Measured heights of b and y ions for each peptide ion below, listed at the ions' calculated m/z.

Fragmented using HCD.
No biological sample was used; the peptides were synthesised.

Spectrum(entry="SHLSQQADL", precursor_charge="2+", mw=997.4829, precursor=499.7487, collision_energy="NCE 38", mass_to_charge=[132.102, 225.098, 247.129, 277.140, 338.182, 425.214, 553.273, 681.331, 752.369, 867.396], intensity=[520, 1000, 404, 171, 953, 348, 308, 282, 72, 108], ion=["y1", "b2", "y2", "b5++", "b3", "b4", "b5", "b6", "b7", "b8"])

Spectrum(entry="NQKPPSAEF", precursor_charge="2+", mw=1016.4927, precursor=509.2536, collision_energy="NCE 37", mass_to_charge=[166.086, 243.109, 295.129, 366.166, 371.204, 468.257, 550.251, 565.309, 647.304, 652.341, 723.378, 775.398, 852.421], intensity=[1000, 263, 53, 13, 46, 57, 152, 105, 724, 28, 109, 299, 55], ion=["y1", "b2", "y2", "y3", "b3", "b4", "y5", "b5", "y6", "b6", "b7", "y7", "b8"])

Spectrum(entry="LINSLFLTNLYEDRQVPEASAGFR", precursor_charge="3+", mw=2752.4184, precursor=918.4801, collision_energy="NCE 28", mass_to_charge=[175.119, 227.175, 341.218, 417.709, 428.250, 537.278, 541.334, 608.315, 609.323, 666.836, 688.403, 731.358, 812.889, 834.410, 869.431, 926.453, 933.479, 976.977, 1033.519, 1061.537, 1107.053, 1163.595, 1207.111, 1217.639, 1264.132, 1320.674], intensity=[21, 187, 101, 46, 162, 12, 51, 57, 113, 56, 46, 56, 126, 190, 59, 180, 16, 476, 484, 24, 1000, 216, 219, 19, 455, 20], ion=["y1", "b2", "b3", "y8++", "b4", "y5", "b5", "y6", "y11++", "y12++", "b6", "y13++", "y14++", "y8", "y15++", "y16++", "y9", "y17++", "y18++", "y10", "y19++", "y20++", "y21++", "y11", "y22++", "y23++"])

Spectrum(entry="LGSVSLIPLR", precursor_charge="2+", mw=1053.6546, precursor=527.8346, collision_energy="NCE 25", mass_to_charge=[171.113, 175.119, 258.145, 288.203, 349.732, 357.213, 385.256, 399.266, 442.782, 444.245, 471.293, 498.340, 557.329, 611.424, 670.413, 698.456, 767.466, 797.524, 880.550, 884.556, 941.578], intensity=[105, 24, 156, 9, 13, 83, 526, 21, 23, 44, 7, 360, 65, 283, 44, 1000, 2, 122, 3, 110, 164], ion=["b2", "y1", "b3", "y2", "y6++", "b4", "y3", "y7++", "y8++", "b5", "y9++", "y4", "b6", "y5", "b7", "y6", "b8", "y7", "b9", "y8", "y9"])

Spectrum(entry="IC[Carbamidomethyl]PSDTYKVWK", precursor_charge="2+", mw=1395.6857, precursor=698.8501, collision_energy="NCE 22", mass_to_charge=[147.113, 274.122, 333.192, 432.261, 562.293, 573.234, 642.308, 723.419, 824.466, 837.345, 939.493, 1026.526, 1064.508, 1123.578, 1250.587], intensity=[17, 767, 32, 12, 567, 10, 288, 8, 23, 8, 17, 16, 19, 1000, 13], ion=["y1", "b2", "y2", "y3", "y9++", "b5", "y10++", "y5", "y6", "b7", "y7", "y8", "b9", "y9", "b10"])

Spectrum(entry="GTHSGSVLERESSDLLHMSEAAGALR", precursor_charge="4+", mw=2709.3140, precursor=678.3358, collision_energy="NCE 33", mass_to_charge=[159.076, 175.119, 296.135, 383.167, 416.262, 440.189, 453.229, 487.299, 512.762, 521.759, 527.221, 558.336, 578.301, 602.631, 614.976, 620.799, 626.289, 646.311, 675.322, 687.378, 718.336, 721.829, 739.373, 742.015, 757.718, 774.410, 776.725, 778.371, 779.388, 805.736, 834.913, 851.422, 868.416, 905.451, 1042.510, 1668.819], intensity=[60, 200, 240, 107, 163, 20, 16, 195, 82, 592, 16, 313, 58, 228, 29, 15, 39, 88, 52, 243, 44, 538, 53, 40, 31, 1000, 234, 444, 177, 485, 363, 99, 31, 771, 149, 18], ion=["b2", "y1", "b3", "b4", "y4", "b5", "y9++", "y5", "b10++", "y10++", "b6", "y6", "y11++", "b17+++", "y17+++", "b12++", "b7", "b18+++", "b19+++", "y7", "b20+++", "b14++", "b8", "b21+++", "y21+++", "y8", "y22+++", "b15++", "y15++", "y23+++", "b16++", "y24+++", "b9", "y9", "y10", "b16"])

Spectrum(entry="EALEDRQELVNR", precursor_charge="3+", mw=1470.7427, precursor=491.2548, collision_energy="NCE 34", mass_to_charge=[175.119, 201.087, 289.162, 314.171, 388.230, 457.762, 501.314, 515.275, 579.797, 630.357, 636.339, 671.857, 714.342, 758.416], intensity=[145, 73, 109, 8, 292, 310, 232, 702, 1000, 85, 603, 156, 7, 70], ion=["y1", "b2", "y2", "b3", "y3", "y7++", "y4", "y8++", "y9++", "y5", "y10++", "y11++", "b6", "y6"])

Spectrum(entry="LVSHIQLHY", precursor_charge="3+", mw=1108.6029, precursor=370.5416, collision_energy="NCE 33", mass_to_charge=[182.081, 213.160, 319.140, 405.716, 432.224, 437.251, 449.233, 498.767, 560.283, 673.367, 678.393, 810.426, 897.458], intensity=[239, 38, 1000, 424, 207, 121, 361, 59, 154, 439, 141, 67, 42], ion=["y1", "b2", "y2", "y6++", "y3", "b4", "y7++", "y8++", "y4", "y5", "b6", "y6", "y7"])

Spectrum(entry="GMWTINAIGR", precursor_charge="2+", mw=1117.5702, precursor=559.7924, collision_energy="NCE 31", mass_to_charge=[175.119, 189.069, 232.140, 322.198, 345.224, 375.149, 416.262, 465.761, 476.196, 530.305, 643.389, 744.436, 930.516], intensity=[45, 94, 204, 11, 120, 78, 148, 77, 83, 716, 690, 1000, 456], ion=["y1", "b2", "y2", "y6++", "y3", "b3", "y4", "y8++", "b4", "y5", "y6", "y7", "y8"])